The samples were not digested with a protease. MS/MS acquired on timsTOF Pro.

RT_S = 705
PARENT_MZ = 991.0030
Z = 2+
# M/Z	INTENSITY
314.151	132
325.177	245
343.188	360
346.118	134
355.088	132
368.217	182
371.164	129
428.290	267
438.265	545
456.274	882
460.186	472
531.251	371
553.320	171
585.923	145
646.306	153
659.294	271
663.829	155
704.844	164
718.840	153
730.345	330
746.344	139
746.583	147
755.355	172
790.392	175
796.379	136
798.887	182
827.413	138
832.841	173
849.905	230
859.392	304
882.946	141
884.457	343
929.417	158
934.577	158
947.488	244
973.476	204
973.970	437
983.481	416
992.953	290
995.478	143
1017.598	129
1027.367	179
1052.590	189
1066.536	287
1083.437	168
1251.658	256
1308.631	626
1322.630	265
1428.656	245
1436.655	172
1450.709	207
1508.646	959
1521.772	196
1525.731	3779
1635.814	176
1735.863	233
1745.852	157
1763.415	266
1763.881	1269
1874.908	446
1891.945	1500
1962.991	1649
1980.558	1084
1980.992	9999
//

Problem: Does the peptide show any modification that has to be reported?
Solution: Modifications to report: none.

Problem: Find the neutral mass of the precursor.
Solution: M = (m/z − 1.00728) × 2 = 1979.991 Da.

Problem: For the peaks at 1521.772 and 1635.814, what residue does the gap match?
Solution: Peak-to-peak difference 114.042; matches asparagine (N), residue mass 114.043.

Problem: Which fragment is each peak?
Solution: [(531.251, "y_5"), (730.345, "y_7"), (859.392, "y_8"), (1428.656, "y_14"), (1525.731, "y_15"), (798.887, "y_16^2"), (456.274, "b_5"), (1251.658, "b_13"), (1521.772, "b_16"), (1635.814, "b_17"), (1763.881, "b_18"), (1891.945, "b_19"), (438.265, "b_5-18"), (1745.852, "b_18-18"), (1874.908, "b_19-17"), (1980.992, "prec"), (371.164, "int(NQQ)")]

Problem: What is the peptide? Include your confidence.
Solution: LGLTAPPGSKEAEAQANQQA, probability 0.99

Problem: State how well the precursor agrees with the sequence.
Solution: +0.1 ppm, based on a calculated m/z of 991.0029.

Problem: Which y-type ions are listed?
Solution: y5, y7, y8, y14, y15 and y16.

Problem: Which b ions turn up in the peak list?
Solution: b5, b13, b16, b17, b18 and b19.